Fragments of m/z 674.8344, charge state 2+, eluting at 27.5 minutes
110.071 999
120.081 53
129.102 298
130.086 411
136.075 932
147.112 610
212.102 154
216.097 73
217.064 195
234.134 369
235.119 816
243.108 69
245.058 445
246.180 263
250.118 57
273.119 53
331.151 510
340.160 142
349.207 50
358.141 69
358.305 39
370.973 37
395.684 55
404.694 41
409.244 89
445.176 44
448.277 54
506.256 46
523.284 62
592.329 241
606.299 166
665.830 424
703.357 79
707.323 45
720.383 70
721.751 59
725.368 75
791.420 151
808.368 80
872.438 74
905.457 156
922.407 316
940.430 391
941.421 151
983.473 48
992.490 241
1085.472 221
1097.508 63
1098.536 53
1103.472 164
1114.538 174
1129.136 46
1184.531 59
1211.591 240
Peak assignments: 147.112 y1 +K, 246.180 y2 +V, 409.244 y3 +Y, 523.284 y4 +N, 725.368 y6 +TT, 872.438 y7 +F, 1114.538 y9 +NQ, 1211.591 y10 +P, 606.299 y10^2, 235.119 b2 +HP, 940.430 b8, 1103.472 b9 +Y, 129.102 y1-H2O, 130.086 y1-NH3, 506.256 y4-NH3, 983.473 y8-NH3, 1097.508 y9-NH3, 331.151 b3-H2O, 707.323 b6-H2O, 808.368 b7-H2O, 404.694 b7-H2O^2, 922.407 b8-H2O, 1085.472 b9-H2O, 1184.531 b10-H2O, 665.830 precursor-H2O^2, 212.102 internal-PN, 216.097 internal-TN, 243.108 internal-NQ, 340.160 internal-PNQ, 110.071 imm H, 120.081 imm F, 136.075 imm Y
Ranking:
1) HPNQFTTNYVK	confident, 99%
Modifications: none
Monoisotopic mass: 1347.6571 Da
Precursor error: -2.2 ppm
Intensity explained: 75%
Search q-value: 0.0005
Protein: Alpha-glucosidase (R4WDP5)
Location: 412-422

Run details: Cleavage enzyme: trypsin. Spectra were acquired on Q Exactive.